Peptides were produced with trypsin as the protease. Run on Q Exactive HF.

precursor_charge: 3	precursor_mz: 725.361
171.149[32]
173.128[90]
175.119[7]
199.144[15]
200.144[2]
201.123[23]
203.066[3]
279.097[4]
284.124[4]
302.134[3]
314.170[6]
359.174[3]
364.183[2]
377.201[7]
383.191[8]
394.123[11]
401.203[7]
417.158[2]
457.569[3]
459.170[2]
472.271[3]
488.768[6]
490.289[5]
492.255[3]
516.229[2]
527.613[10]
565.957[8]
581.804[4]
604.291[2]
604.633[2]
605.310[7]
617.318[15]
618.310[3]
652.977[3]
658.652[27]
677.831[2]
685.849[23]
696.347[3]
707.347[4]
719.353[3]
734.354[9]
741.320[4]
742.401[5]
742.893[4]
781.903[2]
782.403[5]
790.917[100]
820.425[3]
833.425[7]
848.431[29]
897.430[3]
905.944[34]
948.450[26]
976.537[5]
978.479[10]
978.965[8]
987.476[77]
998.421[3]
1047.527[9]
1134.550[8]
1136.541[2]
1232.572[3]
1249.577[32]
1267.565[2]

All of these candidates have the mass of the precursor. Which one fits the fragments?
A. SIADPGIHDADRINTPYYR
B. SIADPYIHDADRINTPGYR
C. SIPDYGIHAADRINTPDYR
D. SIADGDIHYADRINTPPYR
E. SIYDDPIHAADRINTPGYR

SIYDDPIHAADRINTPGYR (E).

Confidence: 0.99
Ions assigned: 173.128 = a_2, 175.119 = y_1, 201.123 = b_2, 279.097 = int(YD), 364.183 = b_3, 394.123 = int(YDD), 488.768 = y_8++, 492.255 = y_4, 581.804 = y_10++, 617.318 = y_11++, 658.652 = y_17+++, 677.831 = b_12++, 685.849 = y_12++, 696.347 = y_18+++, 707.347 = y_6, 719.353 = precursor-H2O+++, 734.354 = b_13++, 742.401 = y_13++, 781.903 = y_14-H2O++, 782.403 = y_14-NH3++, 790.917 = y_14++, 820.425 = y_7, 848.431 = y_15++, 897.430 = y_16-NH3++, 905.944 = y_16++, 976.537 = y_8, 978.479 = y_17-H2O++, 978.965 = y_17-NH3++, 987.476 = y_17++
Probable second peptide in the scan: VVDSVDVEDITEK (2+, m/z 724.36): 199.144 = b_2, 314.170 = b_3, 377.201 = y_3, 401.203 = b_4, 490.289 = y_4, 605.310 = y_5, 833.425 = y_7, 948.450 = y_8, 1134.550 = y_10, 1249.577 = y_11